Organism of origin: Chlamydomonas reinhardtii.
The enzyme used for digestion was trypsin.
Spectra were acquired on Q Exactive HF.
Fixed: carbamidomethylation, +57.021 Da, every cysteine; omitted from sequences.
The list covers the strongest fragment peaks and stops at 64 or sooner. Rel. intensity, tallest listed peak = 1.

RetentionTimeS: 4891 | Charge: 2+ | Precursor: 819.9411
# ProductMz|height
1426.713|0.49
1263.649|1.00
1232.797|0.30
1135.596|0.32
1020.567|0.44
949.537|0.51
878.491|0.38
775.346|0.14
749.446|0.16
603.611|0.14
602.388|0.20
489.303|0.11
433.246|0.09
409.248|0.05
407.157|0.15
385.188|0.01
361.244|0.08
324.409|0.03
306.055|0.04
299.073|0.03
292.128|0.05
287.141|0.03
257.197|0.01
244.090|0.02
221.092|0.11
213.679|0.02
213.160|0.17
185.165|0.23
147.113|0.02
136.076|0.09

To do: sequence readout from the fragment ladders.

The 2+ precursor at m/z 819.9411 corresponds to a neutral mass of 1637.868 Da.

y series from the C-terminal end, starting value H2O + H+ (19.018):
y1 147.113: +128.095 = K
y3 361.244: +214.131 = perhaps L/I + T (order unknown)
y4 489.303: +128.059 = Q
y5 602.388: +113.085 = L/I
y6 749.446: +147.058 = F
y7 878.491: +129.045 = E
y8 949.537: +71.046 = A
y9 1020.567: +71.030 = A
y10 1135.596: +115.029 = D
y 1263.649: +128.053 = perhaps Q, or A + G (order unknown)
y 1426.713: +163.064 = Y
Last y ion to MH+: 212.16 = perhaps L/I + V (order unknown)

We read the b series from the N-terminus, starting from a proton (1.007):
b2 213.160: +212.153 = perhaps L/I + V (order unknown)
b4 433.246: +220.086 = perhaps G + Y (order unknown)

Between the cleavages of b 433.246 and y 1263.649, by the precursor mass: 57.01 = G
Between the cleavages of b 433.246 and y 1135.596, by the precursor mass: 71.04 = A

Together the steps give [212.153]YGADAAEFLQ[214.131]K, with each open stretch written as its mass. L stands for leucine or isoleucine, which have the same mass.

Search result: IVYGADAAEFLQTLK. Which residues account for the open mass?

- IV: calculated 212.152, observed 212.153
- TL: calculated 214.132, observed 214.131
Whole peptide: calculated 1637.866 Da, measured 1637.868.

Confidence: 0.99
Matched peaks: 1263.649 (y12), 949.537 (y8), 1426.713 (y13), 1020.567 (y9), 878.491 (y7), 1135.596 (y10), 185.165 (a2), 602.388 (y5), 213.160 (b2), 749.446 (y6), 407.157 (int. YGAD), 489.303 (y4), 221.092 (int. YG), 433.246 (b4), 136.076 (immonium Y), 361.244 (y3), 292.128 (int. YGA), 147.113 (y1)